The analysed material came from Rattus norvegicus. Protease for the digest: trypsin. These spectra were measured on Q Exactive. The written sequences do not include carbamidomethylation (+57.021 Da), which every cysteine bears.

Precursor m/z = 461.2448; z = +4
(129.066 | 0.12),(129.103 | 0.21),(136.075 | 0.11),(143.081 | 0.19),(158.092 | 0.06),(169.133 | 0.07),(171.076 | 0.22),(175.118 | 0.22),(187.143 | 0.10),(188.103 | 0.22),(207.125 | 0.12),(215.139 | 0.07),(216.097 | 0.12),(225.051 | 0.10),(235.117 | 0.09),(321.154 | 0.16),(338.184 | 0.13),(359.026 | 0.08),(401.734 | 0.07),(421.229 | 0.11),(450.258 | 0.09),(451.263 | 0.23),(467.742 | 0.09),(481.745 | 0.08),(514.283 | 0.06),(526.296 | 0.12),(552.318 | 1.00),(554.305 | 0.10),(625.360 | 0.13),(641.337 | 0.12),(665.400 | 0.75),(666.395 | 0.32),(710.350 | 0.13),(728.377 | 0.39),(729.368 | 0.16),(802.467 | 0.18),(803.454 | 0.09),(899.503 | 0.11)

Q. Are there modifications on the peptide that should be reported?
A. No, none to report.

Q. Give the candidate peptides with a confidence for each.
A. NTSSNRPVSPHLTIYR (confidence 99%)

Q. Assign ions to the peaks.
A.
y4	552.32
y5	665.40
y3	451.26
y1	175.12
a2	188.10
y6	802.47
y2-NH3	321.15
y2	338.18
int. PH-CO	207.13
b2	216.10
immonium Y	136.08
y7	899.50
int. LT-CO	187.14
int. PH	235.12
y7 2+	450.26
y6 2+	401.73
int. LT	215.14
y1-NH3	158.09

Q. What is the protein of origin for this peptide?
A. Succinate dehydrogenase cytochrome b560 subunit, mitochondrial (Sdhc, F7FI92), residues 45 to 60.

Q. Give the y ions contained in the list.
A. y1, y2, y3, y4, y5, y6 and y7.